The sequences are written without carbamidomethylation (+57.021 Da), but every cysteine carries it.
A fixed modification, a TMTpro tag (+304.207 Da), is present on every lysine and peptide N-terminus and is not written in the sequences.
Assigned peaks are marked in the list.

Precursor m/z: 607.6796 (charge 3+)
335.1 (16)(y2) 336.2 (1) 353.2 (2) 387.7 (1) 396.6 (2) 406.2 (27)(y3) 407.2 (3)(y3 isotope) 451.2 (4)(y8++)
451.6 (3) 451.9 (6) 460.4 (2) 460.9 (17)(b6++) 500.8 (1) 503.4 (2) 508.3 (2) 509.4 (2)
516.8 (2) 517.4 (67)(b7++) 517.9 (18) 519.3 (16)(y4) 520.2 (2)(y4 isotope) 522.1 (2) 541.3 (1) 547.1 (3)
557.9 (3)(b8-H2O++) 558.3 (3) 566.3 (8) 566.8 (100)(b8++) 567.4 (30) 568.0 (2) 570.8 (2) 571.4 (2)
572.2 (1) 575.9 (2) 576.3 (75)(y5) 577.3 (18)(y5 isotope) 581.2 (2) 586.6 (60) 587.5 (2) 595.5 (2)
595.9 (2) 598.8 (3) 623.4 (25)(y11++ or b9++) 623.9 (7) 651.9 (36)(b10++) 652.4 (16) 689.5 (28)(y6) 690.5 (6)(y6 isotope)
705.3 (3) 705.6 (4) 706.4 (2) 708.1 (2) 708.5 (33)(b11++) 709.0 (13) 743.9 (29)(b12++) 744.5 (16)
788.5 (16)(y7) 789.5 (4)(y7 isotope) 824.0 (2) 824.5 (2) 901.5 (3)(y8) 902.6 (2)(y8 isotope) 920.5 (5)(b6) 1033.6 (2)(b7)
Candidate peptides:
1) SLAESQLVLGLACR 99%
Molecular formula: C72[13C]7H138N20[15N]2O24S; Explained intensity: 69%; Cleavages seen: 7 of 13; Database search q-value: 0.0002; Protein match: Xaa-Pro aminopeptidase (KY5_7929, A0A291QN39); Organism: Streptomyces formicae

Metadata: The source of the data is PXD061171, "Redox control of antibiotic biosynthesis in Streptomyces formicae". The specimen is from Streptomyces formicae. Recorded for this sample: material: whole-cell biomass; medium: SFM agar; time: 5 days growth. Digestion of the proteins employed trypsin. Fragmentation: CID; instrument: Orbitrap Eclipse. MS2 resolution: low (0.5 m/z tolerance).